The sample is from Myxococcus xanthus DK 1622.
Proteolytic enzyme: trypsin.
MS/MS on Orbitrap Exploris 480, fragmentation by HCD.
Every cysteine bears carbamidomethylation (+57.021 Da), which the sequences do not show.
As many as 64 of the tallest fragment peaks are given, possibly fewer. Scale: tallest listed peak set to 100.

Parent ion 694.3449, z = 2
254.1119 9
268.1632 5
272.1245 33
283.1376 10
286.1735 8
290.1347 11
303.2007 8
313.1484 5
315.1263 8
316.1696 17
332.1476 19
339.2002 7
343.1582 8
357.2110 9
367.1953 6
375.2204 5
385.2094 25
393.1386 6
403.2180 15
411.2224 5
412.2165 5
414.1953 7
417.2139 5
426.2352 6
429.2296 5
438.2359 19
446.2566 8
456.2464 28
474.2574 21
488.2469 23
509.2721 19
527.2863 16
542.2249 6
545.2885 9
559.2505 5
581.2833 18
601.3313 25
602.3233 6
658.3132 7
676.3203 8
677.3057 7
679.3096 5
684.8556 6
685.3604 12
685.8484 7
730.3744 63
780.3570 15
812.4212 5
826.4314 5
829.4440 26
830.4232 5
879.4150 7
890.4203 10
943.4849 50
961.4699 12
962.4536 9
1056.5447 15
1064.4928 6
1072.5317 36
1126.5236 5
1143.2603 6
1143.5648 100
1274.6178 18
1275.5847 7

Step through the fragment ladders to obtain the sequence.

A neutral mass of 1386.675 Da follows from the precursor at m/z 694.3449 with charge 2+.

Beginning at water plus a proton (19.018), read the y ions from the C-terminus:
y(n) 332.1476: +313.1298 = a gap (residues unknown)
y(n) 488.2469: +156.0993 = R
y(n) 601.3313: +113.0844 = L/I
y(n) 730.3744: +129.0431 = E
y(n) 829.4440: +99.0696 = V
y(n) 943.4849: +114.0409 = N
y(n) 1072.5317: +129.0468 = E
y(n) 1143.5648: +71.0331 = A
y(n) 1274.6178: +131.0530 = M
Step from the final y ion to the whole peptide (MH+): 113.06 = L/I

Start at 1.007 (a proton) and follow the b series from the N-terminus:
b(n) 316.1696: +315.1623 = a gap (residues unknown)
b(n) 559.2505: +243.0809 = a gap that may be D + Q, or E + N, or G + W (this step gives no order)
b(n) 1056.5447: +497.2942 = a gap (residues unknown)
(MH+ - H2O) less the final b ion: 313.13 = a gap (residues unknown)

Reading, N- to C-terminus: LMAENVELR{313.1298} (unresolved stretches are given as masses). Leu and Ile weigh the same, so both are written L.

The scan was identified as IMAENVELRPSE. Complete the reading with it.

The gap of 313.1298 is PSE, calculated 313.127.
Calculated mass 1386.681 Da; observed 1386.675 Da.

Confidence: 99%
Fragment annotation: 316.1696 b3, 332.1476 y3, 456.2464 internal-NVEL, 488.2469 y4, 542.2249 b5-NH3, 559.2505 b5, 601.3313 y5, 730.3744 y6, 812.4212 y7-NH3, 829.4440 y7, 943.4849 y8, 1056.5447 b9, 1072.5317 y9, 1143.5648 y10, 1274.6178 y11